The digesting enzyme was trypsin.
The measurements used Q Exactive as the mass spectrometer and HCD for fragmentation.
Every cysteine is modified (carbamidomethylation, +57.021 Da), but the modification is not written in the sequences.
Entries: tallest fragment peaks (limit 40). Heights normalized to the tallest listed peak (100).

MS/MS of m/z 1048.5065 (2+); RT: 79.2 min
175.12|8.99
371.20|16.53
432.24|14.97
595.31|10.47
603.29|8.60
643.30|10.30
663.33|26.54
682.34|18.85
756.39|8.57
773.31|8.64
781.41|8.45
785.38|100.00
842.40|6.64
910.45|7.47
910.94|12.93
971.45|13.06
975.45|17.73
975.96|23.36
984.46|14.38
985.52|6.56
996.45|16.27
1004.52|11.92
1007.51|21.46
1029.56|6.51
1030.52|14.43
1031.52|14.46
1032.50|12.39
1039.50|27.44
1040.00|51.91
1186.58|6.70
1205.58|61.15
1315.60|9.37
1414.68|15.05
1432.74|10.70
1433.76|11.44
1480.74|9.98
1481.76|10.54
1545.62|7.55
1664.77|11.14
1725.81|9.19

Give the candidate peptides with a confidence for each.
RVDEVNEESKEVSYGVEK
Match confidence: confident, 99%
Next best: -

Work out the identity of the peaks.
1040.00 is parent-NH3++, 1039.50 is parent-H2O++, 682.34 is y6+, 975.45 is b17++, 371.20 is b3+, 1414.68 is b12+, 432.24 is y4+, 971.45 is b8+, 910.94 is b16++, 1664.77 is b14+, 595.31 is y5+, 1315.60 is b11+, 1725.81 is y15+, 781.41 is y7+, 910.45 is y8+, 1186.58 is b10+, 842.40 is b7+

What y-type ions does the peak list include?
y4, y5, y6, y7, y8 and y15.